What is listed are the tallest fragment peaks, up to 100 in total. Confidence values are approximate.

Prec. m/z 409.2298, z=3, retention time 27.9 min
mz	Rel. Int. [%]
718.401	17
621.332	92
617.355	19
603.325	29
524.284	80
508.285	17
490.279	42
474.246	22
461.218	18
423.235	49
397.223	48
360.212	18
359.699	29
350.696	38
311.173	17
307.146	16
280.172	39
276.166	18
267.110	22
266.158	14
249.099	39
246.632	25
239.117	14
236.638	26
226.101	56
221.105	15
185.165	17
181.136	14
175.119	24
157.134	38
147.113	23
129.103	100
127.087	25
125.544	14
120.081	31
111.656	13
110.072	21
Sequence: EHKLPPTFTR
Estimated confidence: 99%
Modifications: none; Precursor mass error: +4.9 ppm; Explained intensity: 51%; Bonds covered: 7 of 9; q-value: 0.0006
Fragment ions:
110.072: immonium H
120.081: immonium F
175.119: y_1
239.117: a_2
249.099: b_2-H2O
267.110: b_2
276.166: y_2
311.173: y_5²⁺
350.696: y_6-H2O²⁺
359.699: y_6²⁺
423.235: y_3
490.279: b_4-H2O
508.285: b_4
524.284: y_4
603.325: y_5-H2O
621.332: y_5
718.401: y_6

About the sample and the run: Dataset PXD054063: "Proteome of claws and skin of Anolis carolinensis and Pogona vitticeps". Organisms in this study: Anolis carolinensis and Pogona vitticeps. Recorded for this sample: material: back skin. Digested with trypsin. Spectra from Orbitrap Exploris 480, fragmentation method HCD.